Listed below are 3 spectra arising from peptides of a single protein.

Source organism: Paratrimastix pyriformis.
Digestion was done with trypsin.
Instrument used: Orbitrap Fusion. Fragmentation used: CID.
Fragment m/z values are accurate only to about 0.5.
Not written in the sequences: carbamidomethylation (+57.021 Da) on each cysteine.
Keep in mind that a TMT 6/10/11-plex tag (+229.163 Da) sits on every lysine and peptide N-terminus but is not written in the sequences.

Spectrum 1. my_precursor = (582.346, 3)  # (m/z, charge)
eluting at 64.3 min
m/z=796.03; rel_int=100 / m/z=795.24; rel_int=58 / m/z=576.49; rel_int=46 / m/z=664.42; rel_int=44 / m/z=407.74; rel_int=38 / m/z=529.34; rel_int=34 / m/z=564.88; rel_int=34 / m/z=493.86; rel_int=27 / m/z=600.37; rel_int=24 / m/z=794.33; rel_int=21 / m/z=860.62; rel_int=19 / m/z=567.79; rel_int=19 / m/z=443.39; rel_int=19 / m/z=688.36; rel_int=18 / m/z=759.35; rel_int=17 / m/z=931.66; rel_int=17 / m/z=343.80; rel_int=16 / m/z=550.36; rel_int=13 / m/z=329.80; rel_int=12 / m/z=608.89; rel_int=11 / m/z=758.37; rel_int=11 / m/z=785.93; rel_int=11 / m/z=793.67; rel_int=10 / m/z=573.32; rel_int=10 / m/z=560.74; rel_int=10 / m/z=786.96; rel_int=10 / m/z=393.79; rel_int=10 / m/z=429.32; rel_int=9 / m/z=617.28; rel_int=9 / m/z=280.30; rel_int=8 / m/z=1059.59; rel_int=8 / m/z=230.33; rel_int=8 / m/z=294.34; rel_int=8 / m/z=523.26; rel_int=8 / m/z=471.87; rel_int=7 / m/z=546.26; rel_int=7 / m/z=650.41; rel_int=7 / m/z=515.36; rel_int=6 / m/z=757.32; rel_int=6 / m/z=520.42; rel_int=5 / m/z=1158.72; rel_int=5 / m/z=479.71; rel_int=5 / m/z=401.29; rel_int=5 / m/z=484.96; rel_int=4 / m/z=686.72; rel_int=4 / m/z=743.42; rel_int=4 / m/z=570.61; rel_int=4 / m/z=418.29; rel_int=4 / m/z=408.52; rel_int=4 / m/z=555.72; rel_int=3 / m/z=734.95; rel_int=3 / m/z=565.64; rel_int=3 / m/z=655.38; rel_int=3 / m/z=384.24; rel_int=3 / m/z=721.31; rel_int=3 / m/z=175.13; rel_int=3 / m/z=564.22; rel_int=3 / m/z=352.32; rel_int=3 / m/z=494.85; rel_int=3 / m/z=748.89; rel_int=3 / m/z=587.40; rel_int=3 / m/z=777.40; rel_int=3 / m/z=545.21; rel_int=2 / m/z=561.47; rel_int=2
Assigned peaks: {"175.13": "y1", "418.29": "y3", "546.26": "y4", "617.28": "y5", "688.36": "y6", "759.35": "y7", "860.62": "y8", "931.66": "y9", "1059.59": "y10", "1158.72": "y11", "587.40": "b1", "294.34": "b1++", "686.72": "b2", "343.80": "b2++", "407.74": "b3++", "443.39": "b4++", "493.86": "b5++", "529.34": "b6++", "564.88": "b7++", "664.42": "b9++", "785.93": "b11++", "401.29": "y3-NH3", "520.42": "b6-H2O++", "600.37": "b8++ or y5-NH3", "576.49": "p-H2O+++"}
Candidate peptides:
1. KVQATAAAQWGR: 99%

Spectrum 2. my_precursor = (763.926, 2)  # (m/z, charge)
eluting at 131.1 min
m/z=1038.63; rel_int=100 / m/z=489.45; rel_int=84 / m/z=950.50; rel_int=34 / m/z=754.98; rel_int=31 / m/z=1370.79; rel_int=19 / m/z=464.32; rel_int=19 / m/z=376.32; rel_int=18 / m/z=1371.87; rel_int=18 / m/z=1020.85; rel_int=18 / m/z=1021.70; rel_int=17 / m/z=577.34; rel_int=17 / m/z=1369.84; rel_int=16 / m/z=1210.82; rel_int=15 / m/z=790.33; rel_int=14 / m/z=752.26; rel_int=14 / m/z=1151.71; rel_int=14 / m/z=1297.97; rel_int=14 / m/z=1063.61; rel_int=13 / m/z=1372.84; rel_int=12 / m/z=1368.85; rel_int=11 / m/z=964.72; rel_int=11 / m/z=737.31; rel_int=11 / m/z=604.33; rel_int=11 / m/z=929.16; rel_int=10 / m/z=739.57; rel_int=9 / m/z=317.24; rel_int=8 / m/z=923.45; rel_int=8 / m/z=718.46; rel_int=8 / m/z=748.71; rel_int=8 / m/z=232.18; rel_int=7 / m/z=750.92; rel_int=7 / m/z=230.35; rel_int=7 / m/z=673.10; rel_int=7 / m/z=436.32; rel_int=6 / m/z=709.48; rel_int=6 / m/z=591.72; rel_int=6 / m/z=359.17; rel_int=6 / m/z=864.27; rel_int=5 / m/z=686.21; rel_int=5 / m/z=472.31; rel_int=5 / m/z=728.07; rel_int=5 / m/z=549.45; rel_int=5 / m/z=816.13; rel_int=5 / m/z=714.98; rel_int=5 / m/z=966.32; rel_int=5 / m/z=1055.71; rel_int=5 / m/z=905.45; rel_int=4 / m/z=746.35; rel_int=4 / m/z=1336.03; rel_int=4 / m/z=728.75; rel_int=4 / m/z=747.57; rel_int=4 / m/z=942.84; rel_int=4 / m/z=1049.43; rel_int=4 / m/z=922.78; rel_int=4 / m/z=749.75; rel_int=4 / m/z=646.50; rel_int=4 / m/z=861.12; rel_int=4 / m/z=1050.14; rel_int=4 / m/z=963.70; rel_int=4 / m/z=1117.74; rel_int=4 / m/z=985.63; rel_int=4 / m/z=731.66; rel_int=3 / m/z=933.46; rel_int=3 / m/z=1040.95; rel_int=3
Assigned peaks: {"376.32": "y1", "489.45": "y2", "604.33": "y3", "790.33": "y4", "950.50": "y5", "1063.61": "y6", "1210.82": "y7", "317.24": "b1", "464.32": "b2", "577.34": "b3", "737.31": "b4", "923.45": "b5", "1038.63": "b6", "1151.71": "b7", "359.17": "y1-NH3", "472.31": "y2-NH3", "933.46": "y5-NH3", "905.45": "b5-H2O", "436.32": "a2", "549.45": "a3", "709.48": "a4", "754.98": "p-H2O++"}
Candidate peptides:
1. SFLCWDLK: 99%

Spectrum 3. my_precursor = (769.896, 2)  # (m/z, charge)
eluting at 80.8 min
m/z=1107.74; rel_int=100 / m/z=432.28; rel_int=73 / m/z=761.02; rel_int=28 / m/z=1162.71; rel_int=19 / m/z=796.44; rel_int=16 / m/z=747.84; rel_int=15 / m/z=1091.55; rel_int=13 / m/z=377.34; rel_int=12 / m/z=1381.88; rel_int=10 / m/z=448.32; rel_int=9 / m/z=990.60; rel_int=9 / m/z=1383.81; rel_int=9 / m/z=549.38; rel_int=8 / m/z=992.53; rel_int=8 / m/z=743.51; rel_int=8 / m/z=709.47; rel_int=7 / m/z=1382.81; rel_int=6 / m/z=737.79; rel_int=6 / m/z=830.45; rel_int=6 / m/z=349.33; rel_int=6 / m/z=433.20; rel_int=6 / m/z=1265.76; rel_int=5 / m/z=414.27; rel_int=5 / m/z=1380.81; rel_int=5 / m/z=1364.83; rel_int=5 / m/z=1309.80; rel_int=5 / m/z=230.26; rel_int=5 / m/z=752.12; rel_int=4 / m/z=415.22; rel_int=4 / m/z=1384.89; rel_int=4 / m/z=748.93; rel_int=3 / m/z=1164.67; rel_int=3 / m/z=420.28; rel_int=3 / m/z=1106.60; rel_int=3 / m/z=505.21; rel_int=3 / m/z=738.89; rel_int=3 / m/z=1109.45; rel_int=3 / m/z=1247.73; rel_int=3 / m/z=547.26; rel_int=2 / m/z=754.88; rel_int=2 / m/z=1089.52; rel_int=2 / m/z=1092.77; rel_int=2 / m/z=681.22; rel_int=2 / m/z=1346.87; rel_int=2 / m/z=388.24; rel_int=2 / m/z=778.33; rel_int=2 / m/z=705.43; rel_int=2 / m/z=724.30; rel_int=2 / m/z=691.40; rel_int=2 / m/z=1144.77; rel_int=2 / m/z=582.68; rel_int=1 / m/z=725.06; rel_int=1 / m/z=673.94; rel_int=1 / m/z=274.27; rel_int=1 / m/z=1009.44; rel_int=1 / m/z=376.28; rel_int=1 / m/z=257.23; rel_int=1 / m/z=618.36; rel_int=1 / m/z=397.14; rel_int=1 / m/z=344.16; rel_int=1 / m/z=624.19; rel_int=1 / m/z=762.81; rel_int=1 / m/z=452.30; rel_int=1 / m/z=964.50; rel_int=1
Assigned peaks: {"274.27": "y2", "432.28": "y4", "547.26": "y5", "743.51": "y7", "830.45": "y8", "990.60": "y9", "1091.55": "y10", "1162.71": "y11", "377.34": "b1", "448.32": "b2", "549.38": "b3", "709.47": "b4", "796.44": "b5", "992.53": "b7", "1107.74": "b8", "1164.67": "b9", "1265.76": "b10", "1364.83": "b11", "414.27": "y4-H2O", "1089.52": "b8-H2O", "1247.73": "b10-H2O", "1346.87": "b11-H2O", "349.33": "a1", "420.28": "a2", "761.02": "p-H2O++", "433.20": "y4 13C"}
Candidate peptides:
1. FATCSPVDGTVR: 99%

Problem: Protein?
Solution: U3 small nucleolar RNA-associated protein 21 (PAPYR_10225, A0ABQ8U6E8).